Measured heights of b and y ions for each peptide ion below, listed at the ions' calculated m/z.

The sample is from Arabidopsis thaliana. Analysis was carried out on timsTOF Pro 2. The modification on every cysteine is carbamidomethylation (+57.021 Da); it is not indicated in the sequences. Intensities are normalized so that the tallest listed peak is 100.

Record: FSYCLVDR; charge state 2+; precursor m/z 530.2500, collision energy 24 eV
290.146 : 58 = y(2)+, 389.214 : 20 = y(3)+, 502.298 : 57 = y(4)+, 662.329 : 100 = y(5)+, 825.392 : 61 = y(6)+, 912.424 : 65 = y(7)+

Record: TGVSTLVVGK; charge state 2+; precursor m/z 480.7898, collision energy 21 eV
303.203 : 100 = y(3)+, 402.271 : 63 = y(4)+, 515.355 : 59 = y(5)+, 616.403 : 60 = y(6)+, 703.435 : 50 = y(7)+, 859.525 : 96 = y(9)+

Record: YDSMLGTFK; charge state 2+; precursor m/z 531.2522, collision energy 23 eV
279.098 : 89 = b(2)+, 366.130 : 70 = b(3)+, 395.229 : 41 = y(3)+, 452.250 : 58 = y(4)+, 497.170 : 59 = b(4)+, 565.334 : 13 = y(5)+,
696.375 : 56 = y(6)+, 783.407 : 100 = y(7)+, 898.434 : 35 = y(8)+

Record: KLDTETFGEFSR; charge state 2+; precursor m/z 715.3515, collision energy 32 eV
595.283 : 100 = y(5)+, 742.352 : 56 = y(6)+, 843.400 : 12 = y(7)+, 972.442 : 23 = y(8)+, 1021.484 : 51 = b(9)+, 1073.490 : 48 = y(9)+,
1168.552 : 82 = b(10)+, 1188.517 : 52 = y(10)+, 1301.601 : 15 = y(11)+

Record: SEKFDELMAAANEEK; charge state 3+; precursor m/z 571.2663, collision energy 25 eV
368.661 : 100 = b(6)++, 432.200 : 60 = y(8)++, 526.242 : 32 = b(9)++, 590.278 : 57 = y(5)+, 607.272 : 49 = b(5)+, 661.315 : 70 = y(6)+,
732.352 : 53 = y(7)+, 736.315 : 84 = b(6)+, 849.399 : 51 = b(7)+, 863.393 : 64 = y(8)+, 980.439 : 66 = b(8)+, 1051.476 : 56 = b(9)+

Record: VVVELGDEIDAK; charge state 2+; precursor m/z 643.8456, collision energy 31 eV
333.177 : 38 = y(3)+, 427.255 : 53 = b(4)+, 540.339 : 83 = b(5)+, 575.304 : 66 = y(5)+, 597.361 : 61 = b(6)+, 747.352 : 100 = y(7)+,
860.436 : 54 = y(8)+, 989.479 : 49 = y(9)+, 1088.547 : 80 = y(10)+

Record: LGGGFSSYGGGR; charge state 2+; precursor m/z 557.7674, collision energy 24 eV
289.162 : 84 = y(3)+, 509.247 : 79 = y(5)+, 596.279 : 100 = y(6)+, 683.311 : 68 = y(7)+, 830.379 : 87 = y(8)+, 887.401 : 81 = y(9)+,
940.416 : 39 = b(11)+, 944.422 : 87 = y(10)+, 1001.444 : 55 = y(11)+

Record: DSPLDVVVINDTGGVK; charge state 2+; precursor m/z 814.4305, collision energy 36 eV
413.203 : 72 = b(4)+, 461.272 : 39 = y(5)+, 528.230 : 73 = b(5)+, 627.298 : 66 = b(6)+, 690.342 : 44 = y(7)+, 726.367 : 79 = b(7)+,
803.426 : 83 = y(8)+, 825.435 : 63 = b(8)+, 902.494 : 100 = y(9)+, 1001.563 : 70 = y(10)+, 1100.631 : 40 = y(11)+, 1215.658 : 38 = y(12)+